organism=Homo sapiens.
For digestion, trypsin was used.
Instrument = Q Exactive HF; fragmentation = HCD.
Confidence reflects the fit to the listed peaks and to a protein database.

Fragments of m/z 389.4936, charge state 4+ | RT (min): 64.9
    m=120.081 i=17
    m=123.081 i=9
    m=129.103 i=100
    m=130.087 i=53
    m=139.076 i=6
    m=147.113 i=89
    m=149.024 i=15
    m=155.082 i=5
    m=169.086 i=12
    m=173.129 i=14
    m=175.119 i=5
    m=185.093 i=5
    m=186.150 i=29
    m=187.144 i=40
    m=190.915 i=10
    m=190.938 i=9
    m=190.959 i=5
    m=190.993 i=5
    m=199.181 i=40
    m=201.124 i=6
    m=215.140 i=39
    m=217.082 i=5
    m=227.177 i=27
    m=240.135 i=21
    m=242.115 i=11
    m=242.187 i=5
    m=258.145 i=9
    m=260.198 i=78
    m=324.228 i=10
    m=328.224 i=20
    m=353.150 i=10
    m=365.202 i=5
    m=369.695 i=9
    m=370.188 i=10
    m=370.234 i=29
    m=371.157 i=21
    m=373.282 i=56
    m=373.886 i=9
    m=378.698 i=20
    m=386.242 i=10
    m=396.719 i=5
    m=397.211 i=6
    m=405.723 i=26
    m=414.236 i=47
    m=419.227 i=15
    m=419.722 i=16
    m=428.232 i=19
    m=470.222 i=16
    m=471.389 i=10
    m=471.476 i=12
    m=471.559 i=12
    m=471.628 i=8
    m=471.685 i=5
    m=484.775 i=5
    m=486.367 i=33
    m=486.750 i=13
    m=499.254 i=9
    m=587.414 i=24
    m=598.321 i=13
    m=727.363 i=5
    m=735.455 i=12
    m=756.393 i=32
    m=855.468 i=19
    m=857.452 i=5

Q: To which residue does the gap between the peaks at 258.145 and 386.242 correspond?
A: With a residue mass of 128.095, lysine (K) matches the gap of 128.097.

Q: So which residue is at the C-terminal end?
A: K = lysine.

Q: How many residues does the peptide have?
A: Residue count: 14.

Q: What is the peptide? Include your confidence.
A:
1) KEKPGSEVLTLLLK [99%]

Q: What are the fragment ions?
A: 129.103 [y_1-H2O], 147.113 [y_1], 260.198 [y_2], 373.282 [y_3], 130.087 [y_1-NH3], 199.181 [int LL-CO], 187.144 [y_3^2], 215.140 [int LT], 486.367 [y_4], 756.393 [b_7], 227.177 [int LL], 587.414 [y_5], 240.135 [b_2-H2O], 371.157 [int PGSE], 328.224 [int LTL], 378.698 [b_7^2], 428.232 [b_8^2], 855.468 [b_8], 470.222 [int PGSEV], 419.722 [b_8-NH3^2], 419.227 [b_8-H2O^2], 242.115 [int PGS], 370.188 [b_7-NH3^2], 386.242 [b_3], 258.145 [b_2], 369.695 [b_7-H2O^2], 217.082 [int SE], 155.082 [int PG], 484.775 [b_9^2], 242.187 [y_2-H2O]

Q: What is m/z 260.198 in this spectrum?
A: m/z 260.198 corresponds to y_2, i.e. the last 2 residues (LK), charge 1+.

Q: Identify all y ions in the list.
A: y1, y2, y3, y4 and y5.

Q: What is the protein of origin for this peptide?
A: Telomere-associated protein RIF1 (RIF1, Q5UIP0), residues 519 to 532.

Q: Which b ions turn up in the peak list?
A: b2, b3, b7, b8 and b9.